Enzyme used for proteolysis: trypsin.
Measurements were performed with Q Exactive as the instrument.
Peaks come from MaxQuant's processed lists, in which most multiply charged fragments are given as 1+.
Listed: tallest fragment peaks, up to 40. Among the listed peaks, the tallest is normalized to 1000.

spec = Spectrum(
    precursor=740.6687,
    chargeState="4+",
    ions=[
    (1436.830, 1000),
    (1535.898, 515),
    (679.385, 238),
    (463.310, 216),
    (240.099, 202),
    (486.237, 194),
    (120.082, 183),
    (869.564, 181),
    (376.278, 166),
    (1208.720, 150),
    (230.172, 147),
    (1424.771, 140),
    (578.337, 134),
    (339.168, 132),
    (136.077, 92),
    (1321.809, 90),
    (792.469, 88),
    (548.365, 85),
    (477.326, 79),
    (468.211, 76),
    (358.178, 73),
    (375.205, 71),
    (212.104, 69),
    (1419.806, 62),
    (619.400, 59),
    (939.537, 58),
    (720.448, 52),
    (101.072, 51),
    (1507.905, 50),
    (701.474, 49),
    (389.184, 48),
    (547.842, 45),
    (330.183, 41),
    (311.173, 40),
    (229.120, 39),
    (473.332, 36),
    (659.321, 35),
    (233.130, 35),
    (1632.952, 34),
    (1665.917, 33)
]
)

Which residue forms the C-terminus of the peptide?
The residue is lysine (K).

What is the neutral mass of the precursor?
Evaluating 4 × (m/z − 1.00728) gives 2958.646 Da.

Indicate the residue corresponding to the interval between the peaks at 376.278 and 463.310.
Subtraction gives 87.032, which matches the residue mass of serine (S) (87.032).

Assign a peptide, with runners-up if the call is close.
(+229.16)-NK(+229.16)PAPQNLDVPPYQFLTDSK(+229.16) - 99%

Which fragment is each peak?
101.072 Imm-Q
120.082 Imm-F
136.077 Imm-Y
229.120 int. LD
230.172 tag ion
358.178 int. PPY
376.278 y(1)
389.184 int. PYQ
463.310 y(2)
486.237 int. PPYQ
547.842 b(6)++
578.337 y(3)
679.385 y(4)
701.474 b(2)
792.469 y(5)
869.564 b(4)
939.537 y(6)
1208.720 b(7)
1321.809 b(8)
1419.806 b(9)-NH3
1424.771 y(10)
1436.830 b(9)
1507.905 a(10)
1535.898 b(10)
1632.952 b(11)

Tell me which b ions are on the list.
b2, b4, b6, b7, b8, b9, b10 and b11.